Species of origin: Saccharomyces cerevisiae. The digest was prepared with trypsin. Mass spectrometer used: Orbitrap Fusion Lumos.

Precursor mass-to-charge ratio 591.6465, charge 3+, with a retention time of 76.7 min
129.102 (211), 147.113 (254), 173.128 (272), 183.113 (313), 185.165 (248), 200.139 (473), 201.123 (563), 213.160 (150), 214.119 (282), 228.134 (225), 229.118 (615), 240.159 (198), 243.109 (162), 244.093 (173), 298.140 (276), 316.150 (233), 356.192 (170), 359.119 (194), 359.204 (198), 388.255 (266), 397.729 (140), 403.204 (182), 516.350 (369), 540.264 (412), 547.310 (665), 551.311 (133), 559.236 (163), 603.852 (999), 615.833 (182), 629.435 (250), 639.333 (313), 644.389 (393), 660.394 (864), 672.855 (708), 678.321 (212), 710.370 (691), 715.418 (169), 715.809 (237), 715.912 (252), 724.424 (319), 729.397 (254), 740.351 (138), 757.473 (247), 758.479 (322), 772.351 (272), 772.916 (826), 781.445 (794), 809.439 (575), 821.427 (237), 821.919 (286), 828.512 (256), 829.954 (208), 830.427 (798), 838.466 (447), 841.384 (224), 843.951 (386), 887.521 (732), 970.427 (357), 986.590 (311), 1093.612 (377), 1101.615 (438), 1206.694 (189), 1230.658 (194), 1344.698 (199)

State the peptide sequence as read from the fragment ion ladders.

The neutral mass of the precursor (m/z 591.6465, 3+) is 1771.918 Da.

Start at 19.018 (water plus a proton) and follow the y series from the C-terminus:
y1 147.113: +128.095 = K
y3 388.255: +241.142 = a mass that would fit L/I + Q
y4 516.350: +128.095 = K
y5 629.435: +113.085 = L/I
y6 758.479: +129.044 = E
y7 887.521: +129.042 = E
y8 986.590: +99.069 = V
y9 1101.615: +115.025 = D
y10 1230.658: +129.043 = E
y11 1344.698: +114.040 = N
Last y -> MH+ (whole peptide): 428.23 = a stretch of undetermined residues

The b series is read from the N-terminus and starts from a proton (1.007):
b2 229.118: +228.111 = a mass that would fit D + L/I, or E + V, or M + P
b3 316.150: +87.032 = S

Between the cleavages of b 316.150 and y 1344.698, by the precursor mass: 113.08 = L/I

That gives [228.111 Da]SLNEDVEELK[241.142 Da]K; these steps do not settle the rest. Each L may be isoleucine.

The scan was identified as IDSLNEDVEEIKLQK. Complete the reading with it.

Gap 228.111 -> ID (228.111)
Gap 241.142 -> LQ (241.143)
The whole peptide comes to 1771.920 Da, against 1771.918 measured.

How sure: near certain
Interpreted peaks: 772.92 -> y13²⁺, 830.43 -> y14²⁺, 887.52 -> y7, 672.86 -> y11²⁺, 229.12 -> b2, 201.12 -> a2, 1101.62 -> y9, 516.35 -> y4, 758.48 -> y6, 986.59 -> y8, 821.92 -> y14-NH3²⁺, 298.14 -> b3-H2O, 388.26 -> y3, 729.40 -> y12²⁺, 147.11 -> y1, 629.44 -> y5, 821.43 -> y14-H2O²⁺, 316.15 -> b3, 129.10 -> y1-H2O, 1344.70 -> y11, 1230.66 -> y10, 359.12 -> internal NED, 615.83 -> y10²⁺, 551.31 -> y9²⁺